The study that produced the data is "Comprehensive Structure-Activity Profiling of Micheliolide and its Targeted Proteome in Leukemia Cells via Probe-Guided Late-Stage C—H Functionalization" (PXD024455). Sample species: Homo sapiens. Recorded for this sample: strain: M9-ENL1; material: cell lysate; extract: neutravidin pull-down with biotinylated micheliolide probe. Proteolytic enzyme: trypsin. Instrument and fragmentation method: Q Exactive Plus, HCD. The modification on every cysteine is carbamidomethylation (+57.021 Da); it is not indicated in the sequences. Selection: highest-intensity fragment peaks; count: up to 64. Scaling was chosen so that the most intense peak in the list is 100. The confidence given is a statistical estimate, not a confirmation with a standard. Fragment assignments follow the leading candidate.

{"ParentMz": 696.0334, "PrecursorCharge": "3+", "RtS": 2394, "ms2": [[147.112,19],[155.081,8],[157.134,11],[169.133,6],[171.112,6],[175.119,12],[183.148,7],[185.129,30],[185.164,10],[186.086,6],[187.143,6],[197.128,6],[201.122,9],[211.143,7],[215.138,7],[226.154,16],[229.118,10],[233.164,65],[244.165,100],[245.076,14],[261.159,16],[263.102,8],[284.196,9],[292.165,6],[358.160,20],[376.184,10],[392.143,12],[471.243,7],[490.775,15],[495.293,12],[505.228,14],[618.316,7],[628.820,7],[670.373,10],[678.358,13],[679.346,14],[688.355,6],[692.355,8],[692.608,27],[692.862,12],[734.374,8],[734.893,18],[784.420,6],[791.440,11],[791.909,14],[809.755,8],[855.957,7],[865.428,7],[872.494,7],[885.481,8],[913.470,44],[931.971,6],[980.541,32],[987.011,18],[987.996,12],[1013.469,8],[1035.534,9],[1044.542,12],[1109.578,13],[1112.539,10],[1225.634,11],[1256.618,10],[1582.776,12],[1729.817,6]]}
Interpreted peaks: y1 +K at 147.11; y2 +P at 244.17; y7 at 885.48; y11 at 1256.62; y11^2 at 628.82; y12^2 +V at 678.36; y13^2 +L at 734.89; y14^2 +I at 791.44; y15^2 +E at 855.96; y16^2 +D at 913.47; y17^2 +F at 987.01; b2 +IF at 261.16; b3 +D at 376.18; b4 +E at 505.23; b5 +I at 618.32; y2-H2O at 226.15; a2 at 233.16; int(NA) at 186.09; int(DE) at 245.08; int(FD) at 263.10; int(DEI) at 358.16; int(FDE) at 392.14; int(DEIL) at 471.24
Best match: IFDEILVNAADNKQRDPK
Chance of being right: 99%
Elemental formula: C91H148N26O30
Monoisotopic mass: 2085.0855 Da
Error: -3.4 ppm
Bond coverage: 10 of 17
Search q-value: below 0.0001
Protein's organism: Homo sapiens
Residues whose order the peaks leave open: N8-D11, N12-D16